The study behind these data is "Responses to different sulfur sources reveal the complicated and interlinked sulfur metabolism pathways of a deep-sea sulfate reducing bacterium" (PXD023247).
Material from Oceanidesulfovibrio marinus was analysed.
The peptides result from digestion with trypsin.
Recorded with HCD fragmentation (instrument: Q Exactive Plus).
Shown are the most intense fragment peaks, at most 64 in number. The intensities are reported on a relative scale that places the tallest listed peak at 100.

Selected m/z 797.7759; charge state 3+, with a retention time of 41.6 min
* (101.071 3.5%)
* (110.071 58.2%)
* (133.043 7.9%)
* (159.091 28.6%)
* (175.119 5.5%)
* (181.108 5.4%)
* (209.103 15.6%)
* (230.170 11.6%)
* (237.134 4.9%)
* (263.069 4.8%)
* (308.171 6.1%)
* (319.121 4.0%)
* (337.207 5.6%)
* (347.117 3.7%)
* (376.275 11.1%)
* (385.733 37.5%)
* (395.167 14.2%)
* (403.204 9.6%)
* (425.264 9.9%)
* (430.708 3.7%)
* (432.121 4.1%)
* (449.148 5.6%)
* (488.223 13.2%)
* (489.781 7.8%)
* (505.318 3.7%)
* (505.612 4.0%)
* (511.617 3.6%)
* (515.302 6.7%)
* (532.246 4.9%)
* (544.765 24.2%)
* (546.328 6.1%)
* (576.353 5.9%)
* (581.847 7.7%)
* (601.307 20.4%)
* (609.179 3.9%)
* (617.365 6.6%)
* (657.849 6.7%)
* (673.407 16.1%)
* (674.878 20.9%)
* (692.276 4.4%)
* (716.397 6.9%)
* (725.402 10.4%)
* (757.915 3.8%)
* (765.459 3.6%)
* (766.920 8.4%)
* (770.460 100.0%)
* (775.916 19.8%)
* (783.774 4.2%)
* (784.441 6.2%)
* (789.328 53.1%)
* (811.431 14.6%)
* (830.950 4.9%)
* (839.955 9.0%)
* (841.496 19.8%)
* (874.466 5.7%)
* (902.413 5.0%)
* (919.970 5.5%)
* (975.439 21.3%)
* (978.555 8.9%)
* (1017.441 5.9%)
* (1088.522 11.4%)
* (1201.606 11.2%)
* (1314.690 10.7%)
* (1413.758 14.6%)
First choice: [TMT6plex]-GIDC[Carbamidomethyl]NADILLVHAPPAEK[TMT6plex]
Conf.: confident, 99%
Calculated monoisotopic mass: 2390.3034 Da
Backbone bonds with an ion: 12 of 17
Taxon: Oceanidesulfovibrio marinus
Precursor neutral mass: 2390.306 Da
Stretches of unproven order: G1-D3, C4-D7
Assigned peaks: immonium H (110.071); immonium C(cam) (133.043); internal HA-28 (181.108); internal HA (209.103); tag ion (230.170); internal VH (237.134); internal VHA (308.171); y4^2 (337.207); y1 (376.275); y5^2 (385.733); y7^2 (489.781); y2 (505.318); b3 (515.302); y3 (576.353); y4 (673.407); y5 (770.460); b12^2 (775.916); b13^2 (811.431); y6 (841.496); b7 (975.439); y7 (978.555); b8 (1088.522); b9 (1201.606); b10 (1314.690); b11 (1413.758)